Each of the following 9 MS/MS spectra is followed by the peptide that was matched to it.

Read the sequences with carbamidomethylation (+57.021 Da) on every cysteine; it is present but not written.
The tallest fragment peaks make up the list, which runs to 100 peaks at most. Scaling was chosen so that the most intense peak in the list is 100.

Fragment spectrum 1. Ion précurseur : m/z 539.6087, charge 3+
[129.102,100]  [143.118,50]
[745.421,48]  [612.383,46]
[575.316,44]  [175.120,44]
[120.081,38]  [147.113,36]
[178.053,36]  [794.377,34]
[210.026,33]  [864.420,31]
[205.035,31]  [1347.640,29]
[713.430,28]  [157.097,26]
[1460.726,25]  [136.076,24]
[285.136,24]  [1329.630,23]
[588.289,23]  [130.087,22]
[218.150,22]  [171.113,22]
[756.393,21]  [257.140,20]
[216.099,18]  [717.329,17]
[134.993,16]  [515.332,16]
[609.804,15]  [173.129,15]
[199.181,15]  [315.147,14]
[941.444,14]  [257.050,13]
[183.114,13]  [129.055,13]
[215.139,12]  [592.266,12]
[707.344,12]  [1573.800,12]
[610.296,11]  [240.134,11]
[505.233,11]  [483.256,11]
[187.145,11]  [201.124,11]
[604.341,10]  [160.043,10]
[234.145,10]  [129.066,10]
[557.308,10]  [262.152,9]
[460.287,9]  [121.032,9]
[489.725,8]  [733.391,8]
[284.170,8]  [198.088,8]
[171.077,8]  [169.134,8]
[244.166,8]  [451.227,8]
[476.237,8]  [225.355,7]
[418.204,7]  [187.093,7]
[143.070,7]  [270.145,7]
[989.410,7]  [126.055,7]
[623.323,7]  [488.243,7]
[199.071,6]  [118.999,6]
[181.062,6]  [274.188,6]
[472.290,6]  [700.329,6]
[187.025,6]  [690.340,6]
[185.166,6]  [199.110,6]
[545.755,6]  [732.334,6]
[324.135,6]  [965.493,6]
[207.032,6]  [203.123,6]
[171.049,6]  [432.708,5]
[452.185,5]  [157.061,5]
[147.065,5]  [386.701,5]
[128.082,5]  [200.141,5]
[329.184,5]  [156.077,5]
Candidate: (carb)-LLEKDNQEKEEAK 85%
Marked peaks: 129.102: a1, 130.087: y1-NH3, 147.113: y1, 157.097: b1, 200.141: y2-H2O, 201.124: y2-NH3, 218.150: y2, 329.184: y3-H2O, 476.237: y4, 488.243: y8++, 545.755: y9++, 609.804: y10++, 756.393: b6, 1329.630: y11-H2O, 1347.640: y11, 1460.726: y12

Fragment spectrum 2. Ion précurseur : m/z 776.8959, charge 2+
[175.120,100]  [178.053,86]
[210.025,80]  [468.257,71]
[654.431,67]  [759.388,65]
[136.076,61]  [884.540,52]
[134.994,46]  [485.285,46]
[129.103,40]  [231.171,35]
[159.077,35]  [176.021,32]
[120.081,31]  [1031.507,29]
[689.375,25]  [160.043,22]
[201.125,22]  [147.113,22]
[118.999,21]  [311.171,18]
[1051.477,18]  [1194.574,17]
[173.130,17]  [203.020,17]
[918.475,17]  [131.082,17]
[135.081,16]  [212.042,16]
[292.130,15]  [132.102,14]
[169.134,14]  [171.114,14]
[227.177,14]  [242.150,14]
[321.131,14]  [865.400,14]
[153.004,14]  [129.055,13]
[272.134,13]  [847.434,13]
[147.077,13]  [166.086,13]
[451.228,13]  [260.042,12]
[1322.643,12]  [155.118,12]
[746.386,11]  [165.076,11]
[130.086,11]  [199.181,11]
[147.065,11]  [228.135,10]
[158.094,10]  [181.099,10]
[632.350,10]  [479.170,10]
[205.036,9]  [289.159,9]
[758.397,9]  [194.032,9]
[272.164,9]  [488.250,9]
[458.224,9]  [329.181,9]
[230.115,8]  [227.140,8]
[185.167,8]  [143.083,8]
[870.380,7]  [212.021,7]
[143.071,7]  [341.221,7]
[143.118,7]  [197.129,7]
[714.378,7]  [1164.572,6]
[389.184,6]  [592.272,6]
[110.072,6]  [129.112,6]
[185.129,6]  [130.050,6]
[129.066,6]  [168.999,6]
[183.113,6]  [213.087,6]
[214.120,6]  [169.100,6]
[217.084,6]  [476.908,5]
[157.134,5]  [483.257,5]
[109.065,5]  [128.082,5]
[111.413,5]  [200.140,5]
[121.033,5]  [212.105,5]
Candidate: SALGETQKDTYQVL 85%
Marked peaks: 131.082: a2, 132.102: y1, 136.076: immonium Y, 159.077: b2, 231.171: y2, 272.164: b3, 311.171: b4-H2O, 329.181: b4, 341.221: y3-H2O, 458.224: b5, 1031.507: b10, 1194.574: b11, 1322.643: b12

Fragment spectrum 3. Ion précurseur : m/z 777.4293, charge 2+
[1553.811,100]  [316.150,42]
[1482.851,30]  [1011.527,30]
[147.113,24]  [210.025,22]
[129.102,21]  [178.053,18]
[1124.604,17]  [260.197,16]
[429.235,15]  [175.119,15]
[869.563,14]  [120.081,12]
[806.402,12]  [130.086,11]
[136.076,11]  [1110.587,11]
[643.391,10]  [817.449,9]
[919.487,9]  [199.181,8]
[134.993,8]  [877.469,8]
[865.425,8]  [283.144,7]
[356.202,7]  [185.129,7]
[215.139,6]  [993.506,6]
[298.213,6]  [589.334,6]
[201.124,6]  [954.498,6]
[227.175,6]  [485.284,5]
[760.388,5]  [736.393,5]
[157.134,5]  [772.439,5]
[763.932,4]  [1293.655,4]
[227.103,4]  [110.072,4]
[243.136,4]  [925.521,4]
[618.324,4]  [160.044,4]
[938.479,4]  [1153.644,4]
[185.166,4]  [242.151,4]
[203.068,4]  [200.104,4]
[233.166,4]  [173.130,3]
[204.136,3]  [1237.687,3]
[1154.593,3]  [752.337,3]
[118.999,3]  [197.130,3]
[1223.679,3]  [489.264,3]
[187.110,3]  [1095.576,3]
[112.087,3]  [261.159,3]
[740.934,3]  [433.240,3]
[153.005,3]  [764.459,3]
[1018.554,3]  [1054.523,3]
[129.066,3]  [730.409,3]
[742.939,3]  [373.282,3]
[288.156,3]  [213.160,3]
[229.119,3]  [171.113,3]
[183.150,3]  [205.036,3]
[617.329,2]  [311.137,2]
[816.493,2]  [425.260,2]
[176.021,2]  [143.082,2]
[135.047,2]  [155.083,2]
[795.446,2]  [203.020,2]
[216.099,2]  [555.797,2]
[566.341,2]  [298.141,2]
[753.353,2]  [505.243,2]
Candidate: SDILIGHSLQNDLK via the M+1 peak 90%
Marked peaks: 110.072: immonium H, 129.102: y1-H2O, 130.086: y1-NH3, 147.113: y1, 203.068: b2, 260.197: y2, 288.156: a3, 298.141: b3-H2O, 316.150: b3, 429.235: b4, 489.264: y4, 617.329: y5, 730.409: y6, 736.393: b7, 817.449: y7, 954.498: y8, 993.506: y9-H2O, 1011.527: y9, 1124.604: y10, 1237.687: y11, 1293.655: b12

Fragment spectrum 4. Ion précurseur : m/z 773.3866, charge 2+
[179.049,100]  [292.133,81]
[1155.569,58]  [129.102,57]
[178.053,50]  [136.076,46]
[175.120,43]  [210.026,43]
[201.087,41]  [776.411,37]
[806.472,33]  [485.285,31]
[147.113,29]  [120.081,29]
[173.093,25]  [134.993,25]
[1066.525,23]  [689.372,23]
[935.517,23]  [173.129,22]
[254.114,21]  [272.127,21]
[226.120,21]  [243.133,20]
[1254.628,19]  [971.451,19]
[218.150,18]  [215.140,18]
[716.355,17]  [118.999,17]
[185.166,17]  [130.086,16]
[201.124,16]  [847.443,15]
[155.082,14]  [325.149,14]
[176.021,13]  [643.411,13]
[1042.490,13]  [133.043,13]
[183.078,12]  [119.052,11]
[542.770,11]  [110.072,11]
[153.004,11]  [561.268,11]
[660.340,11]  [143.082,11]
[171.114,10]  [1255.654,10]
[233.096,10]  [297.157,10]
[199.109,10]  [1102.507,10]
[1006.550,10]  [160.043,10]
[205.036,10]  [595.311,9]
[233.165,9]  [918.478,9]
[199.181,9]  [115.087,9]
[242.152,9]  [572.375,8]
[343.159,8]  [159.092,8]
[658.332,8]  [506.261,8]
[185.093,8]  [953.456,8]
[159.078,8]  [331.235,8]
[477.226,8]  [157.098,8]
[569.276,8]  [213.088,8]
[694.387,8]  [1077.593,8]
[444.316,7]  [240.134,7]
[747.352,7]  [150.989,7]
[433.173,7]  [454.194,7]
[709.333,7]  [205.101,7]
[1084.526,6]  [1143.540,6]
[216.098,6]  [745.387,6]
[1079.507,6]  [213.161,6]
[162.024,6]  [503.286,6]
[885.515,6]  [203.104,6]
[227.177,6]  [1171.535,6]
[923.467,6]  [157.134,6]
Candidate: MTAEKPDPTLAVIC 99%
Marked peaks: 133.043: immonium C(cam), 179.049: y1, 205.101: a2, 233.096: b2, 292.133: y2, 433.173: b4, 477.226: b9-H2O++, 542.770: b10++, 561.268: b5, 569.276: b11-H2O++, 595.311: internal PDPTLA, 658.332: b6, 953.456: b9-H2O, 971.451: b9, 1066.525: b10-H2O, 1084.526: b10, 1155.569: b11, 1254.628: b12

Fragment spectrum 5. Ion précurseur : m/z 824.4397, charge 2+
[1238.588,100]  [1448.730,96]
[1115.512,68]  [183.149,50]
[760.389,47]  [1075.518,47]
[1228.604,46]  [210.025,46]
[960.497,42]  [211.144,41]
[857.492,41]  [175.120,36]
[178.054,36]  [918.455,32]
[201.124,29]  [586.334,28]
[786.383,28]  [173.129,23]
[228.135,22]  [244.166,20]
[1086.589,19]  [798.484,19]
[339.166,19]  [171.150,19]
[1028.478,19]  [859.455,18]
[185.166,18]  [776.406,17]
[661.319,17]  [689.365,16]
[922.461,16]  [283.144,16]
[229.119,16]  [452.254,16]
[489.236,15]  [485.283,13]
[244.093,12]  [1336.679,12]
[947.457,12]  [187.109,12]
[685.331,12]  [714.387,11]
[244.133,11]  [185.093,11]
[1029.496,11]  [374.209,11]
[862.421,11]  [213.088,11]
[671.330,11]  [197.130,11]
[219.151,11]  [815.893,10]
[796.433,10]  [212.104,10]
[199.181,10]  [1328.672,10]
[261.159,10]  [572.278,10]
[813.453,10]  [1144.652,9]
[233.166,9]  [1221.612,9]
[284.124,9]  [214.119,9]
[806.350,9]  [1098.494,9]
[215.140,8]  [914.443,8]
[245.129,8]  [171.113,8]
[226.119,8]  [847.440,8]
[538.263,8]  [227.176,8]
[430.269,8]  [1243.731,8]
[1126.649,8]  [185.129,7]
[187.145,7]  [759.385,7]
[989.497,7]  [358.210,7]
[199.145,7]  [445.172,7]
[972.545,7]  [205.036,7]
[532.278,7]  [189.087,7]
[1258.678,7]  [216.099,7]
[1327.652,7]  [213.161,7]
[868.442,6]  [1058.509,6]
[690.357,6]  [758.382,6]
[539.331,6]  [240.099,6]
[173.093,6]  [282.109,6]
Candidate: VVPLYDTVVEIDER via the M+1 peak 99%
Marked peaks: 171.150: a2, 175.120: y1, 199.145: b2, 374.209: internal PLY, 489.236: internal PLYD, 532.278: y4, 538.263: y9++, 661.319: y5, 760.389: y6, 859.455: y7, 960.497: y8, 1058.509: y9-NH3, 1075.518: y9, 1238.588: y10, 1448.730: y12

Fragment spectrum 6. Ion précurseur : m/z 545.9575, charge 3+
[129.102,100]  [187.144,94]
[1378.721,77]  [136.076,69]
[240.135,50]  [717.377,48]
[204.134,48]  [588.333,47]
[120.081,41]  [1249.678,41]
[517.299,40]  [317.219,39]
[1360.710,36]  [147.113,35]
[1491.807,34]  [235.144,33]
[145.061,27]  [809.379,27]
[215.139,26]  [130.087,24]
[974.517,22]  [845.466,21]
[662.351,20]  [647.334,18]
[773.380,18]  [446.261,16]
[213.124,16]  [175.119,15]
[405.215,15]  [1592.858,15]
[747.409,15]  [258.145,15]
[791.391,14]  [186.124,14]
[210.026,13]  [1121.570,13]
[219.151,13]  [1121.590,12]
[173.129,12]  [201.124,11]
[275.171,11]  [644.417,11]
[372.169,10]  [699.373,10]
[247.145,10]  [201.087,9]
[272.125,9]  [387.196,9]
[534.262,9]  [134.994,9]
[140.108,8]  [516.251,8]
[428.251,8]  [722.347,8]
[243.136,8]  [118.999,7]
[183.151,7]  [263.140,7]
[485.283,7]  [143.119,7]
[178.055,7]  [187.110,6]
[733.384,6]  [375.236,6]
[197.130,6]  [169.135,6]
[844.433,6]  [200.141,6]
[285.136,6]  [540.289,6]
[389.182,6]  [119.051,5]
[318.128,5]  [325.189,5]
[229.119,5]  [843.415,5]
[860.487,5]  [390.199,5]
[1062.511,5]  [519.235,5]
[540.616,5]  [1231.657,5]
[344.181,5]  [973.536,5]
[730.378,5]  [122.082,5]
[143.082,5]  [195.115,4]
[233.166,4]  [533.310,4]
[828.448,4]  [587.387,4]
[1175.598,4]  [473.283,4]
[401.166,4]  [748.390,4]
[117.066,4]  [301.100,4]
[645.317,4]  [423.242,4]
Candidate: (carb)-TIEKFEKEAAELGK 90%
Marked peaks: 117.066: a1, 120.081: immonium F, 129.102: y1-H2O, 130.087: y1-NH3, 143.082: internal AA, 145.061: b1, 147.113: y1, 186.124: y2-H2O, 187.110: y2-NH3, 201.087: internal EA, 204.134: y2, 215.139: internal IE-CO, 240.135: b2-H2O, 243.136: internal IE, 258.145: b2, 272.125: internal EAA, 317.219: y3, 387.196: b6-H2O++, 401.166: internal EAAE, 405.215: internal EKF, 423.242: y8++, 428.251: y4-H2O, 446.261: y4, 516.251: b8-NH3++, 517.299: y5, 533.310: internal KFEK, 588.333: y6, 662.351: b5, 699.373: y7-H2O, 717.377: y7, 773.380: b6-H2O, 791.391: b6, 828.448: y8-NH3, 845.466: y8, 974.517: y9, 1121.590: y10, 1249.678: y11, 1360.710: y12-H2O, 1378.721: y12, 1491.807: y13

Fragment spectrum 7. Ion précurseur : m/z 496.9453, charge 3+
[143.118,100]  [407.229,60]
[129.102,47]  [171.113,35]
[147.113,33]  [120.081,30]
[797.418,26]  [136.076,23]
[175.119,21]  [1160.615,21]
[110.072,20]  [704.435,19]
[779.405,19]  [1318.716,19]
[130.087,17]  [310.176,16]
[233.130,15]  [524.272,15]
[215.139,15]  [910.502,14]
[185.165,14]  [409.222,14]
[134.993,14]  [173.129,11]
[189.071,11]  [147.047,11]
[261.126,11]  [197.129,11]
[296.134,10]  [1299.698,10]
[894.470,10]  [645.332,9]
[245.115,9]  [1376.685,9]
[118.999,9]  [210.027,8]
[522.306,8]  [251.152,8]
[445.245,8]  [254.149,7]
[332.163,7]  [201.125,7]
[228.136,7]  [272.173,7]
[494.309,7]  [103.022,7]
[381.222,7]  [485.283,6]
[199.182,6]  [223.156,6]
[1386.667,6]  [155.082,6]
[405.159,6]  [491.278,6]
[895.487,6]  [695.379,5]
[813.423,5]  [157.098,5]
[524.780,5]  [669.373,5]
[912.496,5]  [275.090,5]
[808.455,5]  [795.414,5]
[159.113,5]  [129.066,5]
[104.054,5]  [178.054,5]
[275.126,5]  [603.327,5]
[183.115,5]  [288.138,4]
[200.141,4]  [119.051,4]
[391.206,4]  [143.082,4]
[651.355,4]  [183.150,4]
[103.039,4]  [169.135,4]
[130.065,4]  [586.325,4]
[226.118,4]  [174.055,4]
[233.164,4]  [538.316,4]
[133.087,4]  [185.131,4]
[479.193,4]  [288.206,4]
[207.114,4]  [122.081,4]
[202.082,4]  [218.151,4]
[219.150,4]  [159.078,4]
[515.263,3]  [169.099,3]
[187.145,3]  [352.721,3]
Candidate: AVLGTHLFGSVPYK 99%
Marked peaks: 110.072: immonium H, 120.081: immonium F, 129.102: y1-H2O, 130.087: y1-NH3, 136.076: immonium Y, 143.118: a2, 147.113: y1, 159.078: internal GT, 169.135: internal VP-CO, 171.113: b2, 197.129: internal VP, 223.156: internal HL-CO, 233.130: internal PY-CO, 251.152: internal HL, 261.126: internal PY, 296.134: internal GTH, 310.176: y2, 407.229: y3, 409.222: internal LGTH, 779.405: y7-H2O, 797.418: y7, 910.502: y8, 1318.716: y12

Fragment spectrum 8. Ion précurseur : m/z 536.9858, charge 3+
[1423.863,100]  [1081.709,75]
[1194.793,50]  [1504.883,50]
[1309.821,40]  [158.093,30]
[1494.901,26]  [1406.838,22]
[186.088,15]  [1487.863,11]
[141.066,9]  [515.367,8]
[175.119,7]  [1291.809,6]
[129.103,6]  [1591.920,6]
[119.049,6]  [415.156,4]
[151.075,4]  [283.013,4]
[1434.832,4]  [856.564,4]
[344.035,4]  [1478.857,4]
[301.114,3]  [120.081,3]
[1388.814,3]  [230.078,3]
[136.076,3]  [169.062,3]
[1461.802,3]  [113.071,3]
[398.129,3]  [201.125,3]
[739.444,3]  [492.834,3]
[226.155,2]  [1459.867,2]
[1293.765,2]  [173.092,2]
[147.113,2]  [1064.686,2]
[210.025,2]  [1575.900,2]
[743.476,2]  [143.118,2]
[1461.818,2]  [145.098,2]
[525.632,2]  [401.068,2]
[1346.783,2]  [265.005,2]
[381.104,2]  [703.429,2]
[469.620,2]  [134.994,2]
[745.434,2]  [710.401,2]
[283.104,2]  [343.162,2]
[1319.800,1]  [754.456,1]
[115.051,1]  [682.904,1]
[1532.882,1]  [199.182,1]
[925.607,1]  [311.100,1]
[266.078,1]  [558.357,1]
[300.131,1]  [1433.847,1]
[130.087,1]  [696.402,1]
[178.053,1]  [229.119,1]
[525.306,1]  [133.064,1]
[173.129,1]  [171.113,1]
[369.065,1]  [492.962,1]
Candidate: NANDLPKLVEGLK(me3)R 85%
Marked peaks: 143.118: internal GL-CO, 158.093: a2, 169.062: b2-NH3, 171.113: internal GL, 175.119: y1, 186.088: b2, 201.125: internal DL-CO, 226.155: internal PK, 229.119: internal DL, 230.078: internal ND, 283.104: b3-NH3, 300.131: b3, 301.114: internal AND, 343.162: internal NDL, 398.129: b4-NH3, 415.156: b4, 492.834: y8++, 515.367: y4, 703.429: y12-H2O++, 739.444: y13-NH3++, 743.476: y6, 856.564: y7, 1064.686: y9-NH3, 1081.709: y9, 1194.793: y10, 1291.809: y11-H2O, 1309.821: y11, 1406.838: y12-NH3, 1423.863: y12, 1434.832: b13, 1494.901: y13

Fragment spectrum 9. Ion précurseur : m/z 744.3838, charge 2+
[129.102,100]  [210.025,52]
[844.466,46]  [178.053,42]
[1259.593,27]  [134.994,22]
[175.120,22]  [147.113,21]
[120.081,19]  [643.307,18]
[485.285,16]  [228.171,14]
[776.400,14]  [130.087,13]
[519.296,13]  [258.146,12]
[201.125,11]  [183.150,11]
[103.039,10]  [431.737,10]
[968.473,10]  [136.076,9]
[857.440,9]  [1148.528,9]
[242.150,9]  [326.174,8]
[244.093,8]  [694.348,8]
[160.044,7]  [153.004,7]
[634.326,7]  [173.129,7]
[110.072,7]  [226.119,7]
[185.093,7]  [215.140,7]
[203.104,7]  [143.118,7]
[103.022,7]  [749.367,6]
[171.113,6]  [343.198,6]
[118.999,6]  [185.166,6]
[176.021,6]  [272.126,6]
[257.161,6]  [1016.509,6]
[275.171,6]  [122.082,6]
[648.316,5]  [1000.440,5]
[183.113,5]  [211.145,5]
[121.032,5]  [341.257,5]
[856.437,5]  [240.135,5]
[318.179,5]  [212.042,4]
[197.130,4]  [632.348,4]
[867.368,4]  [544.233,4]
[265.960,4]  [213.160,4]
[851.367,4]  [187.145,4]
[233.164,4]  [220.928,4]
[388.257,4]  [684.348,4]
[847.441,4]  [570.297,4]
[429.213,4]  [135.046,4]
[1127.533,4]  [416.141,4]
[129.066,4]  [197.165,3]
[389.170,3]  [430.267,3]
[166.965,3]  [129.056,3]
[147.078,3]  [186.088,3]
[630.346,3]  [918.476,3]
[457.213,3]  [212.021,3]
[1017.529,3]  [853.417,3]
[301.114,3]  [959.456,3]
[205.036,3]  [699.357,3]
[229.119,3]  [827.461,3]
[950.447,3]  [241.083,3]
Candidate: VKDQGDPIDMLQK via the M+1 peak 99%
Marked peaks: 129.102: y1-H2O, 130.087: y1-NH3, 147.113: y1, 211.145: b2-NH3, 228.171: b2, 257.161: y2-H2O, 258.146: y2-NH3, 275.171: y2, 301.114: internal DQG, 326.174: b3-NH3, 343.198: b3, 388.257: y3, 416.141: internal DQGD, 429.213: internal KDQG, 457.213: internal PIDM, 519.296: y4, 570.297: internal PIDML, 634.326: y5, 643.307: b6, 694.348: y12++, 844.466: y7, 950.447: b9-H2O, 968.473: b9, 1016.509: y9, 1127.533: y10-NH3, 1259.593: y11

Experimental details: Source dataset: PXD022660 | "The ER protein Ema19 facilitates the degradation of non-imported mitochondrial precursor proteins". Organisms in this study: Chlamydomonas reinhardtii and Saccharomyces cerevisiae. The study asks how the ER membrane protein Ema19 affects the fate of mitochondrial precursor proteins that fail to be imported in yeast. The protease used was trypsin. Spectra from Q Exactive HF. These are deconvoluted peaks, so an ion of higher charge, the precursor included, can appear at its 1+ m/z.